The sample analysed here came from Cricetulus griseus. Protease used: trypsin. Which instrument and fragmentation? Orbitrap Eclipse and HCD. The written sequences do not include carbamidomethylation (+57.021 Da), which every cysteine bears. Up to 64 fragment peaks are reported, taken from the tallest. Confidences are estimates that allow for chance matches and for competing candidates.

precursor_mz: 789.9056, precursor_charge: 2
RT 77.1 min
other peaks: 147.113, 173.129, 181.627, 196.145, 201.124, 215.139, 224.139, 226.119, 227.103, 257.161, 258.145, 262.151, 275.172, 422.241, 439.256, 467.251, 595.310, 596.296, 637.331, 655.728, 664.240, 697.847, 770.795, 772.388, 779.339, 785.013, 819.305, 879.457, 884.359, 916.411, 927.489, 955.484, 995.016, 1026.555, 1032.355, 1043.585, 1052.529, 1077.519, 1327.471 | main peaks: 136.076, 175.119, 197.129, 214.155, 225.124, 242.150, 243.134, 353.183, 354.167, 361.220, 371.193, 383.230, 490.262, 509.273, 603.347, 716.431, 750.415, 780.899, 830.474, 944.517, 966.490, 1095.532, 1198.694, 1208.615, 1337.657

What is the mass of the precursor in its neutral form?
In daltons, 1577.797, from (m/z − 1.00728) × 2.

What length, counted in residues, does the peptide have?
It contains 13 residues.

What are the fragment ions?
{"y8": 966.490, "precursor-H2O++": 780.899, "y9": 1095.532, "a2": 214.155, "y11": 1337.657, "b3-NH3": 354.167, "y4": 509.273, "y10": 1208.615, "b3": 371.193, "b2": 242.150, "b2-NH3": 225.124, "int. LE": 243.134, "y6": 750.415, "b3-H2O": 353.183, "y5": 637.331, "b2-H2O": 224.139, "y7": 879.457, "b4-NH3": 467.251, "y3": 422.241, "y2": 275.172, "int. LE-CO": 215.139, "y1": 147.113, "b5-NH3": 596.296, "y2-NH3": 258.145, "y9-H2O": 1077.519, "y2-H2O": 257.161, "b9-H2O": 1052.529, "b5-H2O": 595.310}

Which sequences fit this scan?
QLELESELQSFQK
P(correct): 99%
Alternative assignments: none

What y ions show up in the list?
y1, y2, y3, y4, y5, y6, y7, y8, y9, y10 and y11.

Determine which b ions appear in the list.
b2 and b3.

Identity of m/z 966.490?
Peak at m/z 966.490, assigned y8: the last 8 residues (SELQSFQK), charge 1+.

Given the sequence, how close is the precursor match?
Theoretical m/z 789.9041; mass error +1.9 ppm.